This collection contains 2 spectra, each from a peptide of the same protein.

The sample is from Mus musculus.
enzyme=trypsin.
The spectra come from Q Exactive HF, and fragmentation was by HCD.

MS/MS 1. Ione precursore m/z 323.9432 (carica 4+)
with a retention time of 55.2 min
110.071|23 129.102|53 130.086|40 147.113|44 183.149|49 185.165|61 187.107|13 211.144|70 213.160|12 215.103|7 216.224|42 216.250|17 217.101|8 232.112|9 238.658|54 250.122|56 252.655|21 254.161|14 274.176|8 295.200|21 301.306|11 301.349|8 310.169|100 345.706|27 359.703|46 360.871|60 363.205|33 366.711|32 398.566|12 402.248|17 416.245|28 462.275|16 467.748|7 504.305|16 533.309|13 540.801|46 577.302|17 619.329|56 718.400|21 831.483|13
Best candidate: VLPRIHDVLCK
Certainty: secure
Peak assignments:
110.071|23[Imm-H] 129.102|53[y1-H2O+] 130.086|40[y1-NH3+] 147.113|44[y1+] 183.149|49[none] 185.165|61[a2+] 187.107|13[none] 211.144|70[none] 213.160|12[b2+] 215.103|7[none] 216.224|42[none] 216.250|17[none] 217.101|8[none] 232.112|9[y2-H2O+] 238.658|54[none] 250.122|56[y2+] 252.655|21[none] 254.161|14[none] 274.176|8[none] 295.200|21[none] 301.306|11[none] 301.349|8[none] 310.169|100[none] 345.706|27[none] 359.703|46[none] 360.871|60[y9+++] 363.205|33[y3+] 366.711|32[none] 398.566|12[y10+++] 402.248|17[none] 416.245|28[b7++] 462.275|16[y4+] 467.748|7[none] 504.305|16[internal PRIH] 533.309|13[none] 540.801|46[y9++] 577.302|17[y5+] 619.329|56[internal PRIHD] 718.400|21[internal PRIHDV] 831.483|13[b7+]

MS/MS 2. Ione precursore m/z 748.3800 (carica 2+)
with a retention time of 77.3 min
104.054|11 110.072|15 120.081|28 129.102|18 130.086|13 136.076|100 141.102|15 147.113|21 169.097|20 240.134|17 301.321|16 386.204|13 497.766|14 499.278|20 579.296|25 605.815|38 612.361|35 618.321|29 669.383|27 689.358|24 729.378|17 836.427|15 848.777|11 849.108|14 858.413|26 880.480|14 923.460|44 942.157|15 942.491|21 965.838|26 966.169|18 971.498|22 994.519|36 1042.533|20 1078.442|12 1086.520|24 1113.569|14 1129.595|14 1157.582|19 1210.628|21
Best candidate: GDLPAALEASIACHK
Certainty: secure
Peak assignments:
104.054|11[none] 110.072|15[Imm-H] 120.081|28[none] 129.102|18[y1-H2O+] 130.086|13[y1-NH3+] 136.076|100[none] 141.102|15[none] 147.113|21[y1+] 169.097|20[none] 240.134|17[internal PAA] 301.321|16[none] 386.204|13[none] 497.766|14[none] 499.278|20[none] 579.296|25[none] 605.815|38[y12++] 612.361|35[none] 618.321|29[none] 669.383|27[none] 689.358|24[none] 729.378|17[y7+] 836.427|15[none] 848.777|11[none] 849.108|14[none] 858.413|26[y8+] 880.480|14[none] 923.460|44[none] 942.157|15[none] 942.491|21[none] 965.838|26[none] 966.169|18[none] 971.498|22[y9+] 994.519|36[none] 1042.533|20[y10+] 1078.442|12[none] 1086.520|24[none] 1113.569|14[y11+] 1129.595|14[none] 1157.582|19[none] 1210.628|21[y12+]

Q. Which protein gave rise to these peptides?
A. Leucine-rich PPR motif-containing protein, mitochondrial (Lrpprc, Q6PB66).

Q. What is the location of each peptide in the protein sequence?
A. GDLPAALEASIACHK (835-849), VLPRIHDVLCK (853-863).

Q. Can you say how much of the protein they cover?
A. 26 of the 1392 residues, or 2%.